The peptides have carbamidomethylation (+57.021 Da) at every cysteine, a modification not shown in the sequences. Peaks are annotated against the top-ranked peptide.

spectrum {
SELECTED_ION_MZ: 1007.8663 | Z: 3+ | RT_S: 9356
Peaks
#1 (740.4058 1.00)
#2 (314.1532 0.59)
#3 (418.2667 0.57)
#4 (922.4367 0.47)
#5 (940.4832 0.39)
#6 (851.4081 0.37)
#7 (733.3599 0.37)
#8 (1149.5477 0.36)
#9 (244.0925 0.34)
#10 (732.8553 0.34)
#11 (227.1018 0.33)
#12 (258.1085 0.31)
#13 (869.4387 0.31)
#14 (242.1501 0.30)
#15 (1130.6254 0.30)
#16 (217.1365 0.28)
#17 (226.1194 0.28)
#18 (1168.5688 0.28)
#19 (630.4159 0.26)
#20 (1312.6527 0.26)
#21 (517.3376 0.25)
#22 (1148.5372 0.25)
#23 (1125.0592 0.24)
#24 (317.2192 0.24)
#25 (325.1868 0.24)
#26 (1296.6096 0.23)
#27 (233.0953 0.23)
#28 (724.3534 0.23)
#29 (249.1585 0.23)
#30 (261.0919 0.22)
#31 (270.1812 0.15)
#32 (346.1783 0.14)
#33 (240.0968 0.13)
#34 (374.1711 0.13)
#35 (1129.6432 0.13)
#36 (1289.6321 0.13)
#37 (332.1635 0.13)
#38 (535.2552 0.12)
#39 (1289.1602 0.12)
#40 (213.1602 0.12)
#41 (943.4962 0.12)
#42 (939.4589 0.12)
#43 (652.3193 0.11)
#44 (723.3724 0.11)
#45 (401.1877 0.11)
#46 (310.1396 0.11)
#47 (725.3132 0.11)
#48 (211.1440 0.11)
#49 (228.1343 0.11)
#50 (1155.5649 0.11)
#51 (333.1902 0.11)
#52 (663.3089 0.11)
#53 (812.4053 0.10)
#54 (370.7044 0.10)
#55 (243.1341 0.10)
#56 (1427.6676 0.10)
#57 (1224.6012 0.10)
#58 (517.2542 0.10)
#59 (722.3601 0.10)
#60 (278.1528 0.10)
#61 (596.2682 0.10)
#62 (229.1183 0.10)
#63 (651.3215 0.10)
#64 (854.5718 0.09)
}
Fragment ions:
| m/z | ion |
|---|---|
| 278.1528 | y2 |
| 535.2552 | y4 |
| 663.3089 | y5 |
| 1125.0592 | y19²⁺ |
| 1168.5688 | y20²⁺ |
| 1289.1602 | y22²⁺ |
| 332.1635 | b3 |
| 314.1532 | b3-H2O |
Peptide matches: {"VTMILQSPVSESFREELEGLIQEQMK": "highly likely, 90%"}
Mods: none
Elemental formula: C131H217N33O44S2
Monoisotopic mass: 3020.5199 Da
Mass error: +18.9 ppm
Share of listed intensity explained: 12%
Bond coverage: 7 of 25
Protein: Class II aldolase/adducin N-terminal domain-containing protein (ADD2, A0ABI7XLT3)
Residues: 54-79
Protein's organism: Felis catus
Precursor neutral mass: 3020.577 Da

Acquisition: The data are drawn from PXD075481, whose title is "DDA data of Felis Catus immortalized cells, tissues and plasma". Sample origin: Felis catus. Tissue homogenized in 8 M urea, reduced (TCEP), alkylated (iodoacetamide), trypsin digested, C18 cleaned; nanoLC DDA on Q Exactive HF, mostly 4 h gradients, three replicate runs per tissue. Sample details: material: brain tissue; health: healthy. Proteolysis was carried out with trypsin. Setup: Q Exactive HF, HCD.